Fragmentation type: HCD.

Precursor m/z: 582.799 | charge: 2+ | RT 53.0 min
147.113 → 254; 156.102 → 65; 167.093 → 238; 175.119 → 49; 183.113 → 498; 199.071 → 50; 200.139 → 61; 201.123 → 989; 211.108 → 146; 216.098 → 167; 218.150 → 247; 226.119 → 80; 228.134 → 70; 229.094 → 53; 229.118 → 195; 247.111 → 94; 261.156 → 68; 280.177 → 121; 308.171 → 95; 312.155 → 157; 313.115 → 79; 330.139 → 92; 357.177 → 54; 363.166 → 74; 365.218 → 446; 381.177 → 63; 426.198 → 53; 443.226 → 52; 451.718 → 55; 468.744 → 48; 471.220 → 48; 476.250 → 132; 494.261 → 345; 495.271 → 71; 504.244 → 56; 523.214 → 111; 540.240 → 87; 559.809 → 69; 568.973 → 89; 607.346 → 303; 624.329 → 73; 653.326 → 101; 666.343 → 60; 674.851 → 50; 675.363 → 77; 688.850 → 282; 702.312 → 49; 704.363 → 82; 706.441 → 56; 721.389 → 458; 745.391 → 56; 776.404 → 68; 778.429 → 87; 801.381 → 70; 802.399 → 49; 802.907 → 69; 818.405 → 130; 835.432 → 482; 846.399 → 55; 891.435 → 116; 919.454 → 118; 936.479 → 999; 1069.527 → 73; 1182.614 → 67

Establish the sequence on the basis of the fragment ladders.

Precursor (2+) at m/z 582.799: neutral mass 1163.583 Da.

The y series goes from the C-terminus, and its starting value is water plus a proton (19.018):
y1 147.113: +128.095 = K
y2 218.150: +71.037 = A
y3 365.218: +147.068 = F
y4 494.261: +129.043 = E
y5 607.346: +113.085 = L/I
y6 721.389: +114.043 = N
y7 835.432: +114.043 = N
y8 936.479: +101.047 = T
Last y ion to whole peptide (MH+): 228.11 = a mass that would fit D + L/I, or E + V, or M + P

From these steps alone: <gap 228.11>TNNLEFAK. Mass does not tell L from I, so L stands for either.

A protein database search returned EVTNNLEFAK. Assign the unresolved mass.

Gap 228.11 -> EV (228.111)
Total: 1163.582 Da calculated, 1163.583 Da from the precursor.

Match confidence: confident
Marked peaks: [(147.113, "y1"), (218.150, "y2"), (365.218, "y3"), (494.261, "y4"), (607.346, "y5"), (721.389, "y6"), (835.432, "y7"), (936.479, "y8"), (468.744, "y8++"), (229.118, "b2"), (200.139, "y2-H2O"), (476.250, "y4-H2O"), (704.363, "y6-NH3"), (818.405, "y7-NH3"), (919.454, "y8-NH3"), (211.108, "b2-H2O"), (312.155, "b3-H2O"), (426.198, "b4-H2O"), (540.240, "b5-H2O"), (653.326, "b6-H2O"), (201.123, "a2"), (216.098, "internal TN"), (228.134, "internal NL"), (229.094, "internal NN"), (330.139, "internal TNN"), (357.177, "internal NLE"), (443.226, "internal TNNL"), (471.220, "internal NNLE"), (504.244, "internal NLEF")]